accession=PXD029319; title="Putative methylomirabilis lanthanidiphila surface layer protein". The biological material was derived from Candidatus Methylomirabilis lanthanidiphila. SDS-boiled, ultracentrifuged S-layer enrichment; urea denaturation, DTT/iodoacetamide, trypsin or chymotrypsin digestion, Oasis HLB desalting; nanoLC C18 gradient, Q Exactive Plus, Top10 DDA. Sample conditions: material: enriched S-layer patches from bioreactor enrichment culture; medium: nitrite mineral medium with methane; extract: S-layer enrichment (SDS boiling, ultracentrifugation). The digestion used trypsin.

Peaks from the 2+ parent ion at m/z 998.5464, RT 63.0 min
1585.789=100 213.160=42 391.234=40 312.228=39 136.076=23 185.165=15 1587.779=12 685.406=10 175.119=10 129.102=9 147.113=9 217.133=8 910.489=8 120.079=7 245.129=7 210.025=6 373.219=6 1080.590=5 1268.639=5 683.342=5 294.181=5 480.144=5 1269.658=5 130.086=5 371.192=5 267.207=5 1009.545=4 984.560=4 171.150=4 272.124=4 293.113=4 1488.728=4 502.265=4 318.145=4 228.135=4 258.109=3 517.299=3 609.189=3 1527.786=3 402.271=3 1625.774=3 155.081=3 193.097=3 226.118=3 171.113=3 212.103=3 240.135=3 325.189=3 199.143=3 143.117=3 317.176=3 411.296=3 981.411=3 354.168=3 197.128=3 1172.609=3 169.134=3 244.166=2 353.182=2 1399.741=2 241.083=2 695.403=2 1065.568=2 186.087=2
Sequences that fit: {"VIVVPGYGMAVSQAQHALR": 0.99}
Formula: C89H146N26O24S
Error: +2.9 ppm
Intensity explained: 54%
Cleavages seen: 8 of 18
Source protein: NAD(P) transhydrogenase subunit beta (MELA_03047, A0A564ZPR8)
Protein positions: 305-323
Observed mass: 1995.078 Da
Peak annotations: imm(Y) at 136.076; internal AV-CO at 143.117; internal PG at 155.081; internal VP-CO at 169.134; internal AV at 171.113; internal VV-CO at 171.150; y1 at 175.119; a2 at 185.165; internal VP at 197.128; internal VV at 199.143; b2 at 213.160; b3 at 312.228; internal PGY at 318.145; b4 at 411.296; y8 at 910.489; y9 at 1009.545; y10 at 1080.590; y14 at 1488.728; y15 at 1585.789